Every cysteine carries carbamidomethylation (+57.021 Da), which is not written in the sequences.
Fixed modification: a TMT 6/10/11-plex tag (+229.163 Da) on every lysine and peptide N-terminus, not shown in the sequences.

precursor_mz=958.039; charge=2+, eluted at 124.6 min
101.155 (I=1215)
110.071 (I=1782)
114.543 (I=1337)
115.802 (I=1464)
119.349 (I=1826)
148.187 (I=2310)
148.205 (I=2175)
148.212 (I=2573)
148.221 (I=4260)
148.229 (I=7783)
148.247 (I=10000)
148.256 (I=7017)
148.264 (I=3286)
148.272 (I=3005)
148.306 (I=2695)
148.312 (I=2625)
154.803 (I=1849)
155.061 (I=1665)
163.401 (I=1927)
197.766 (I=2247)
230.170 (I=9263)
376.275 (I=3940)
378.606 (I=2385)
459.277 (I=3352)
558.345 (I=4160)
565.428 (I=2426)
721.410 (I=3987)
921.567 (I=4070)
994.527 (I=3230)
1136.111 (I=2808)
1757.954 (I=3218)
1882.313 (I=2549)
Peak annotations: y1 at 376.275 | y6 at 921.567 | b3 at 459.277 | b4 at 558.345 | b5 at 721.410 | b7 at 994.527 | tag ion at 230.170
Matches:
#1 TGAVYLCPLTAYK, probability 90%
PTMs: only the fixed ones
Elemental formula: C83[13C]8H145N17[15N]2O23S
Theoretical neutral mass: 1914.0691 Da
Explained intensity: 30%
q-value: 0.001
Protein match: Integrin subunit alpha 3 (ITGA3, A0ABI7Z194)
Protein positions: 123-135

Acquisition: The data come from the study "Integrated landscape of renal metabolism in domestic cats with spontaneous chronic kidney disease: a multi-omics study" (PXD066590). Organism of origin: Felis catus. Sample details: material: kidney medulla. Digestion protease: trypsin. Note that the instrument was Orbitrap Fusion Lumos.